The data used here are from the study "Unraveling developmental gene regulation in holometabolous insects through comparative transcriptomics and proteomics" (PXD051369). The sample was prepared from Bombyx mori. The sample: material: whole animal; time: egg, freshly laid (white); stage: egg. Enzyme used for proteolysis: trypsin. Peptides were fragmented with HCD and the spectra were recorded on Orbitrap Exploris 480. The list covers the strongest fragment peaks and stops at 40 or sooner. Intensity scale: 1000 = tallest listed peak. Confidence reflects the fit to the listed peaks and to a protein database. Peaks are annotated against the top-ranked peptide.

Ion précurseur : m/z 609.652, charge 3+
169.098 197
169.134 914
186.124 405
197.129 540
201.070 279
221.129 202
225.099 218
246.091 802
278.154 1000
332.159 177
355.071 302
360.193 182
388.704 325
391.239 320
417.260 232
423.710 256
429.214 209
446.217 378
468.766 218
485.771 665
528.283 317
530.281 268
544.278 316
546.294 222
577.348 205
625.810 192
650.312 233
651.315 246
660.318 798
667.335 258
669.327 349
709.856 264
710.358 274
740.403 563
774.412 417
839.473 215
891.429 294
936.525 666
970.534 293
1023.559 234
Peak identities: 169.134 -> int(PV-CO), 197.129 -> int(PV), 225.099 -> int(HS), 246.091 -> b2+, 278.154 -> y2+, 360.193 -> int(PVY), 391.239 -> y3+, 446.217 -> b7++, 468.766 -> y8++, 530.281 -> b4+, 544.278 -> b9++, 546.294 -> int(PVYSV), 625.810 -> b10++, 650.312 -> b5-NH3+, 660.318 -> b11-H2O++, 667.335 -> b5+, 669.327 -> b11++, 709.856 -> b12-H2O++, 710.358 -> b12-H2O++ M+1, 740.403 -> y6+, 839.473 -> y7+, 891.429 -> b7+, 936.525 -> y8+, 1023.559 -> y9+
Peptide matches:
- MNVK(cam)HHSPVYSVIMK - 40%
- MNVKH(cam)HSPVYSVIMK - 25%
- MNVKHH(cam)SPVYSVIMK - 5%
Localization is not certain.
Observed mass: 1825.934 Da